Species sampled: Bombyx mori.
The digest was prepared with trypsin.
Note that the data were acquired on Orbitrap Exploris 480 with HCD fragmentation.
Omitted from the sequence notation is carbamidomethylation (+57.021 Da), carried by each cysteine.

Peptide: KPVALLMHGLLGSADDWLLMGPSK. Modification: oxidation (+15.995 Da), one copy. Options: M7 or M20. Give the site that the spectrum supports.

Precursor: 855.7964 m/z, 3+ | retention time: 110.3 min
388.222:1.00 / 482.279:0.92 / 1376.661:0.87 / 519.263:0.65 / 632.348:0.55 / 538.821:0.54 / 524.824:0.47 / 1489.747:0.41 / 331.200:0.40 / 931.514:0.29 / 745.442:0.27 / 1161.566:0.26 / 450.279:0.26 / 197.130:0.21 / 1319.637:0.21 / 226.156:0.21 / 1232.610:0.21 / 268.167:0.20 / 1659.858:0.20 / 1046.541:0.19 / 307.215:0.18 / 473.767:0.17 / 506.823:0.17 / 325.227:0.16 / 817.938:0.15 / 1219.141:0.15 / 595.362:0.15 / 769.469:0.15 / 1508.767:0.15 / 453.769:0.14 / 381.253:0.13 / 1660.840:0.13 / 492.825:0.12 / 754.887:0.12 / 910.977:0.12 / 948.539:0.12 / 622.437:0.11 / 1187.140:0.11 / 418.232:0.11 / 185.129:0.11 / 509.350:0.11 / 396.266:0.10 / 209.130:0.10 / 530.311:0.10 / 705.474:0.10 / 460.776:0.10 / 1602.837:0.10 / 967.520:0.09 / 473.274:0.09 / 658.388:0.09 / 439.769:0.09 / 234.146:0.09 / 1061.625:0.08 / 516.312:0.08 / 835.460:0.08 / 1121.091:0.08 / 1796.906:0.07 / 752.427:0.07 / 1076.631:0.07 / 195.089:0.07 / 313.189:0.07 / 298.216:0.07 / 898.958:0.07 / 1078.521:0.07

site: M7 | peptide: KPVALLM[Oxidation]HGLLGSADDWLLMGPSK. b9²⁺ at 482.279, y5 at 519.263 and y13 at 1376.661 can be matched with the modification on M7, but not with it on M20.

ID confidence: 0.99
Ion assignments: internal-AL = 185.129, internal-HG = 195.089, internal-PV = 197.130, b2-NH3 = 209.130, b2 = 226.156, y2 = 234.146, internal-PVA = 268.167, internal-ALL = 298.216, b3-H2O = 307.215, y3-H2O = 313.189, b3 = 325.227, y3 = 331.200, internal-PVAL = 381.253, y4 = 388.222, b4 = 396.266, b8²⁺ = 453.769, b9-H2O²⁺ = 473.274, b9-NH3²⁺ = 473.767, b9²⁺ = 482.279, b5 = 509.350, y5 = 519.263, b10-NH3²⁺ = 530.311, b10²⁺ = 538.821, b11²⁺ = 595.362, b6 = 622.437, y6 = 632.348, b13-H2O²⁺ = 658.388, b7-CH4SO = 705.474, b7 = 769.469, b16²⁺ = 817.938, y17²⁺ = 898.958, b17²⁺ = 910.977, y8 = 931.514, b18²⁺ = 967.520, y9 = 1046.541, b10 = 1076.631, y21²⁺ = 1121.091, y10 = 1161.566, y23-CH4SO²⁺ = 1187.140, y23²⁺ = 1219.141, y11 = 1232.610, y12 = 1319.637, y13 = 1376.661, y14 = 1489.747, y15 = 1602.837, y16 = 1659.858, y17 = 1796.906